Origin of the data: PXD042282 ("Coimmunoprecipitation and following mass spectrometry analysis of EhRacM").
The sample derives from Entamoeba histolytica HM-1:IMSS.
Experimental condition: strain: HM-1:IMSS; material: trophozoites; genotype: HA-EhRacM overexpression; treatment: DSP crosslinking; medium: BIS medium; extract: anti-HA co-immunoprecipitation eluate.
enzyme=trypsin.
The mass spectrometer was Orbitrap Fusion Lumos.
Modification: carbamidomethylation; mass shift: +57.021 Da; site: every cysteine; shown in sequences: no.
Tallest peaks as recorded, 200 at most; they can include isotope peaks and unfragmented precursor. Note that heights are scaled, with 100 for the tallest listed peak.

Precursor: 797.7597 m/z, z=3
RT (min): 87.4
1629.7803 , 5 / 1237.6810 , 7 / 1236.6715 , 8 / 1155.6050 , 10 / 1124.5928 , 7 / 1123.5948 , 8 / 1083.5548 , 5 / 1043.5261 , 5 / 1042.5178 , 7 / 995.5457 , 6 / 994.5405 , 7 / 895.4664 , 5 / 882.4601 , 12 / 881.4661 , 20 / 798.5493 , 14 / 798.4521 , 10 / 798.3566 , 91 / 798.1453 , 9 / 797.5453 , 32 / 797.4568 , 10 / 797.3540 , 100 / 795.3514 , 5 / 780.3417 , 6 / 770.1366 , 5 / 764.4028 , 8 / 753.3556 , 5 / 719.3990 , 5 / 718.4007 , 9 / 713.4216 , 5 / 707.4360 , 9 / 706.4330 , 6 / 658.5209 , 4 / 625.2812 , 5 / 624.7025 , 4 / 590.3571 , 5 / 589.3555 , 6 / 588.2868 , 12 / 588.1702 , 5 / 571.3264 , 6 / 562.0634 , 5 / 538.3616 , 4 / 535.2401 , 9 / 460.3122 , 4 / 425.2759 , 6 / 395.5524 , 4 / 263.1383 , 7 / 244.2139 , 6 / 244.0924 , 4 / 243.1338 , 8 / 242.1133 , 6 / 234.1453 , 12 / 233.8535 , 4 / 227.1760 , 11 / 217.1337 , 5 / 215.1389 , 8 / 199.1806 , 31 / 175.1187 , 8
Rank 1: LINENDNKTIIEIYEELISK, 99%
PTMs: none
Calculated mass: 2390.2581 Da
Error: -0.3 ppm
Share of listed intensity explained: 31%
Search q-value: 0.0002
Protein: Uncharacterized protein (EHI_068510, C4LU42)
Organism: Entamoeba histolytica
Residues whose order the peaks leave open: N3-T9, S19-K20
Labelled peaks:
199.1806 a2
215.1389 internal TI
227.1760 b2
234.1453 y2
243.1338 internal IE
244.0924 internal NE
460.3122 y4
535.2401 internal EIYE
589.3555 y5
718.4007 y6
719.3990 y6 iso1
881.4661 y7
994.5405 y8
995.5457 y8 iso1
1042.5178 b9
1043.5261 b9 iso1
1123.5948 y9
1124.5928 y9 iso1
1155.6050 b10
1236.6715 y10
1237.6810 y10 iso1